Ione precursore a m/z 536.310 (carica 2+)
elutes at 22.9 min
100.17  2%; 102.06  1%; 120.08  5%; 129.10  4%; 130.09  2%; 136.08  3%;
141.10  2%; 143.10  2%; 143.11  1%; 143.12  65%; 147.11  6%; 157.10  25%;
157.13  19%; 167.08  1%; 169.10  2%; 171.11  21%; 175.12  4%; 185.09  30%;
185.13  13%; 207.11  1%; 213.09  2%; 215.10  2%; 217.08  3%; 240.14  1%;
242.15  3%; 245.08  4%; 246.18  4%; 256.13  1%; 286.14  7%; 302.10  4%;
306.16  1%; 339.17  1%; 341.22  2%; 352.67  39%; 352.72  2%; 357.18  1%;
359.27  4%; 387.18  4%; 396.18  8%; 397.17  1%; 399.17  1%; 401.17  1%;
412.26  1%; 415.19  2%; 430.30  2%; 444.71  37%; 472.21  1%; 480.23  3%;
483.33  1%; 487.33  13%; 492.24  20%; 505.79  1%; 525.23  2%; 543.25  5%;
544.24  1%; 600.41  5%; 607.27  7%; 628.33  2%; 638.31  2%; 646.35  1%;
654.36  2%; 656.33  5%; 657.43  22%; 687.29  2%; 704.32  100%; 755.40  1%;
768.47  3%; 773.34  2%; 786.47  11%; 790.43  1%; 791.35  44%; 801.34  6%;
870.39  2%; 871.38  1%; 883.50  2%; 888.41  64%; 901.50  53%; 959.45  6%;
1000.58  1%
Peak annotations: 147.11 [y1] | 246.18 [y2] | 359.27 [y3] | 430.30 [y4] | 487.33 [y5] | 600.41 [y6] | 657.43 [y7] | 786.47 [y8] | 901.50 [y9] | 1000.58 [y10] | 171.11 [b2] | 286.14 [b3] | 415.19 [b4] | 472.21 [b5] | 129.10 [y1-18] | 130.09 [y1-17] | 768.47 [y8-18] | 883.50 [y9-18] | 397.17 [b4-18] | 143.12 [a2] | 242.15 [int IGA] | 302.10 [int DEG] | 341.22 [int GALV] | 401.17 [int VDEG] | 102.06 [imm E]
Best match: AVDEGIGALVK
Certainty: very high, 99%
Share of listed intensity explained: 33%; Cleavages seen: 10 of 10; Species: Acididesulfobacillus acetoxydans; Precursor neutral mass: 1070.605 Da
Likely co-fragmented peptide: IAPSPDWMR [z=2] - 175.12 [y1] | 185.13 [b2] | 306.16 [y2] | 492.24 [y3] | 607.27 [y4] | 704.32 [y5] | 791.35 [y6] | 888.41 [y7] | 959.45 [y8]

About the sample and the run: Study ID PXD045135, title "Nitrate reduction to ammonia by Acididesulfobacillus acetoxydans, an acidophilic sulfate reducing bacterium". Taxon: Acididesulfobacillus acetoxydans. Enzyme used for proteolysis: trypsin. Tandem mass spectra were obtained on Orbitrap Exploris 480 by means of HCD fragmentation.